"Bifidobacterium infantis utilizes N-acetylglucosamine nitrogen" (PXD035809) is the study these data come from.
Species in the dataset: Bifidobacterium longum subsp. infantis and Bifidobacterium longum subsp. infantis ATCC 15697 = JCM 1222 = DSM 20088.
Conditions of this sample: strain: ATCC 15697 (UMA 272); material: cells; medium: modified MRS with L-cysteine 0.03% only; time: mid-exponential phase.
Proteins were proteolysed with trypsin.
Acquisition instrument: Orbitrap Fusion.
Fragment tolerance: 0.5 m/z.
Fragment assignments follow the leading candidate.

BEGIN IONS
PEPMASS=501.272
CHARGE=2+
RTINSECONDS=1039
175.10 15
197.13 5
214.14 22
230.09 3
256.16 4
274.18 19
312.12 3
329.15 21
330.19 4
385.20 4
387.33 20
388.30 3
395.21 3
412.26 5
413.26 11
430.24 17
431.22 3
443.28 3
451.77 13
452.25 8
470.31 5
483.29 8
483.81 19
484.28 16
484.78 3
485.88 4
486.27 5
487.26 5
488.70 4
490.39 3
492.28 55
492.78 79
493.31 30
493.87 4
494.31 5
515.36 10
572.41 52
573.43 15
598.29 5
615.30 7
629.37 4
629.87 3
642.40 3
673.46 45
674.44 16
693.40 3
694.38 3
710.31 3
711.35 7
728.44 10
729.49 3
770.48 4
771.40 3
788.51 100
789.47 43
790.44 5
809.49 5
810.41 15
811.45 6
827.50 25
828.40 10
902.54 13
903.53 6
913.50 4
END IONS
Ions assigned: 175.10 y1, 197.13 b2-NH3, 214.14 b2, 256.16 y2-H2O, 274.18 y2, 312.12 b3-NH3, 329.15 b3, 387.33 y3, 388.30 y3 isotope, 412.26 b4-H2O, 413.26 b4-NH3, 430.24 b4, 431.22 b4 isotope, 451.77 y8 2+, 470.31 b5-NH3, 487.26 b5, 492.28 parent-H2O 2+, 515.36 y4, 572.41 y5, 573.43 y5 isotope, 598.29 b6-NH3, 615.30 b6, 673.46 y6, 674.44 y6 isotope, 710.31 b7-H2O, 711.35 b7-NH3, 728.44 b7, 729.49 b7 isotope, 770.48 y7-H2O, 788.51 y7, 789.47 y7 isotope, 809.49 b8-H2O, 810.41 b8-NH3, 811.45 b8-NH3 isotope, 827.50 b8, 828.40 b8 isotope, 902.54 y8, 903.53 y8 isotope
Assignment: VNDTGQLVR
Posterior probability: 99%
Mods: none
Protein: Phosphoribosylaminoimidazole-succinocarboxamide synthase (purC, B7GU64)
Location: 74-82
Taxon: Bifidobacterium longum
Observed mass: 1000.529 Da
Residues the ladder does not order: none